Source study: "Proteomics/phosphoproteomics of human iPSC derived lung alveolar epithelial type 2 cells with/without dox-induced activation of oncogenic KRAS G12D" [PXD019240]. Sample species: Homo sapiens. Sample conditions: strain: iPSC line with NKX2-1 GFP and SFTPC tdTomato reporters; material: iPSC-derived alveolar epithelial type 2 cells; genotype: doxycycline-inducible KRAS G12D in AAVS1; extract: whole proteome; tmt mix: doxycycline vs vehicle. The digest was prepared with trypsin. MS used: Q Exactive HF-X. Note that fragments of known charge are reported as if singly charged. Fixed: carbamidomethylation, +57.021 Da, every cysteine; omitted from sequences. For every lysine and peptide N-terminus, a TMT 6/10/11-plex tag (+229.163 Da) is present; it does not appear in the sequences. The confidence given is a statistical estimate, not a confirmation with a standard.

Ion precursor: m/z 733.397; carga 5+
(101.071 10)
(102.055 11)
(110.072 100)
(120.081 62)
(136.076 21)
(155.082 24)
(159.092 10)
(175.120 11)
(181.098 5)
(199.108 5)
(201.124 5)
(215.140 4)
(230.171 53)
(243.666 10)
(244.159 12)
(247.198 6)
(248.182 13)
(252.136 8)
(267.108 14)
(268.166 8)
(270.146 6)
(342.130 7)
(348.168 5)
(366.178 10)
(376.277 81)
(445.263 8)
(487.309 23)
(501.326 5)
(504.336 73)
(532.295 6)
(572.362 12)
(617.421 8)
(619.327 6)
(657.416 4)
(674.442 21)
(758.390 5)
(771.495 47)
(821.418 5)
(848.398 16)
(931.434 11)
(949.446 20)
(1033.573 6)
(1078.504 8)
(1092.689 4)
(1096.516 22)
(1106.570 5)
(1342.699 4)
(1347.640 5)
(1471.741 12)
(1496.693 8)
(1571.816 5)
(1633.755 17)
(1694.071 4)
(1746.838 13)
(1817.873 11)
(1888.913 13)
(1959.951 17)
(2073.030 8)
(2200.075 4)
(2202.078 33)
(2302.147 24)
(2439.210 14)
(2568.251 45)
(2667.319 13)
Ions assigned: 376.277 is y1 +K, 504.336 is y2 +Q, 617.421 is y3 +L, 674.442 is y4 +G, 771.495 is y5 +P, 445.263 is b2 +SQ, 532.295 is b3 +S, 619.327 is b4 +S, 848.398 is b6 +ND, 949.446 is b7 +T, 1096.516 is b8 +F, 1496.693 is b12, 1633.755 is b13 +H, 1746.838 is b14 +I, 1817.873 is b15 +A, 1888.913 is b16 +A, 1959.951 is b17 +A, 2073.030 is b18 +I, 2202.078 is b19 +E, 487.309 is y2-NH3, 244.159 is y2-NH3^2+, 657.416 is y4-NH3, 931.434 is b7-H2O, 1078.504 is b8-H2O, 1347.640 is b11-H2O, 1571.816 is b28-NH3^2+, 155.082 is int(PG), 181.098 is int(PT-H2O), 199.108 is int(PT), 252.136 is int(PTA-H2O), 267.108 is int(HE), 268.166 is int(LPG), 270.146 is int(PTA), 348.168 is int(EVH-H2O), 366.178 is int(EVH), 101.071 is imm. Q, 102.055 is imm. E, 110.072 is imm. H, 120.081 is imm. F, 230.171 is tag ion
Best candidate: SQSSNDTFPTAMHIAAAIEVHEVLLPGLQK [99%]
Modifications: only the fixed ones | Bond coverage: 19 of 29 | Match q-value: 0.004 | Source protein: Fumarate hydratase, mitochondrial (FH, P07954) | Protein positions: 184-213 | Organism: Homo sapiens | Neutral mass: 3661.949 Da